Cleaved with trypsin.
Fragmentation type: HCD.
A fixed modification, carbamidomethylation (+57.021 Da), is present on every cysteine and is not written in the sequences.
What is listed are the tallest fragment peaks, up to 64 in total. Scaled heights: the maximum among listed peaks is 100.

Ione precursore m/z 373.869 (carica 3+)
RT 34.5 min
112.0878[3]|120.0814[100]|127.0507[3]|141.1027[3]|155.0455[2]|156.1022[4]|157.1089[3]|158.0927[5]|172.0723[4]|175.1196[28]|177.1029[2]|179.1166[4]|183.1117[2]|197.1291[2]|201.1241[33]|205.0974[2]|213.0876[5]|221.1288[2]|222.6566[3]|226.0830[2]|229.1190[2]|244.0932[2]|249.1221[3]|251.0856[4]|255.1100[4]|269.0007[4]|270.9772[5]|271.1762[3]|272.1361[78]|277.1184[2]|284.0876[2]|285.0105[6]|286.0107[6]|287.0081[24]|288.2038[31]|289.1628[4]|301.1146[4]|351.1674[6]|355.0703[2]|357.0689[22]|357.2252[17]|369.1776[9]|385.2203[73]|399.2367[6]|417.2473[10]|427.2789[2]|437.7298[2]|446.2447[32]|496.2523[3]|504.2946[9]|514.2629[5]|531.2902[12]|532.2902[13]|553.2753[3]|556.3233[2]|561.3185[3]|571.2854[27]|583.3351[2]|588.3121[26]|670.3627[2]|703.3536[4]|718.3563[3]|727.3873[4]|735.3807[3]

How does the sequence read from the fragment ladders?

The 3+ precursor ion, m/z 373.869, has neutral mass 1118.585 Da.

y fragments, read from the C-terminus, starting with one water and one proton (19.018):
y1 175.1196: +156.1018 = R
y2 288.2038: +113.0842 = L/I
y3 417.2473: +129.0435 = E
y4 531.2902: +114.0429 = N
y5 588.3121: +57.0219 = G
y6 735.3807: +147.0686 = F
From: last y ion; to: whole peptide (MH+); difference: 384.21 = residues not identified by this step

The b-ion series, read from the N-terminus, with a start of 1.007 (one proton):
b2 272.1361: +271.1288 = a gap that fits D + R (order open)
b3 385.2203: +113.0842 = L/I
b4 532.2902: +147.0699 = F
b6 703.3536: +171.0634 = a gap that fits G + N (order open)
Gap between the last b ion and the whole peptide (MH+, less water): 398.23 = residues not identified by this step

Reading, N- to C-terminus: <gap 271.1288>LFGNELR (unresolved stretches are given as masses). I and L are not distinguished.

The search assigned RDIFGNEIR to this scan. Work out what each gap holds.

271.1288 Da is RD, whose residues add up to 271.128.
The whole peptide comes to 1118.583 Da, against 1118.585 measured.

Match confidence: very strong
What each peak is: immonium R-NH3 at 112.0878 | immonium F at 120.0814 | y1-H2O at 157.1089 | y1-NH3 at 158.0927 | internal GN at 172.0723 | y1 at 175.1196 | internal FG-CO at 177.1029 | internal DI-CO at 201.1241 | internal FG at 205.0974 | internal NE-H2O at 226.0830 | internal DI at 229.1190 | internal NE at 244.0932 | b2-NH3 at 255.1100 | y2-NH3 at 271.1762 | b2 at 272.1361 | y2 at 288.2038 | internal GNE at 301.1146 | a3 at 357.2252 | b3 at 385.2203 | y3-H2O at 399.2367 | y3 at 417.2473 | a4 at 504.2946 | y4-NH3 at 514.2629 | y4 at 531.2902 | b4 at 532.2902 | y5-NH3 at 571.2854 | y5 at 588.3121 | b6 at 703.3536 | y6-NH3 at 718.3563 | y6 at 735.3807